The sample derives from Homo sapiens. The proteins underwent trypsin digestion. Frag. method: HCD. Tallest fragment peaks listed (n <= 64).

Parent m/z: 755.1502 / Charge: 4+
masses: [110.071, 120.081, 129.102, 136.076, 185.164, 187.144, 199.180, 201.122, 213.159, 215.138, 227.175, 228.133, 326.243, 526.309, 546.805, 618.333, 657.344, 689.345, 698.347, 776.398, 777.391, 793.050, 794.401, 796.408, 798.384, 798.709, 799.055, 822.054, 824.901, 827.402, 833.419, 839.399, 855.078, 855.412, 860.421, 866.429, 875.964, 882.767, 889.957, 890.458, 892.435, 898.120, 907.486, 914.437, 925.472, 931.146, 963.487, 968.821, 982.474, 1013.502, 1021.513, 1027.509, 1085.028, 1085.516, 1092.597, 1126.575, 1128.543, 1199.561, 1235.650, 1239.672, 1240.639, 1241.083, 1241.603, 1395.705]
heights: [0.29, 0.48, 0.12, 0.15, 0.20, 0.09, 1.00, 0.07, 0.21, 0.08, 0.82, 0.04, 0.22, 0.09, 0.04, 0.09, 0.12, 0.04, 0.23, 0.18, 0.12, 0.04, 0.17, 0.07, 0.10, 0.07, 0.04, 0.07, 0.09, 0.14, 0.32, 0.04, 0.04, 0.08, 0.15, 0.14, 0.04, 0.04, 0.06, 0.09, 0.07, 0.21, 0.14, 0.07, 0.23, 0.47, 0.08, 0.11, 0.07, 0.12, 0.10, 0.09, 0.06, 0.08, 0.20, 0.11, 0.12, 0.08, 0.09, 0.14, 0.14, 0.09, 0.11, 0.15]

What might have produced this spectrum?
ILVLVSHSQDFLNGVC[Carbamidomethyl]TNIIHMHNKK [99%]

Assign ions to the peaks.
y4	526.309
y5	657.344
y6	794.401
y7	907.486
y10	1235.650
y10++	618.333
y11	1395.705
y11++	698.347
y13++	776.398
y14++	833.419
y15++	889.957
y16++	963.487
y18++	1085.028
y19++	1128.543
y20+++	798.384
y21+++	827.402
y22+++	860.421
y23+++	898.120
y24+++	931.146
y25+++	968.821
b2	227.175
b3	326.243
b10	1092.597
b10++	546.805
b11	1239.672
y1-H2O	129.102
y6-NH3	777.391
y7-NH3	890.458
y11-H2O++	689.345
y14-NH3++	824.901
a2	199.180
internal LV-CO	185.164
internal LV	213.159
internal LN	228.133
immonium H	110.071
immonium F	120.081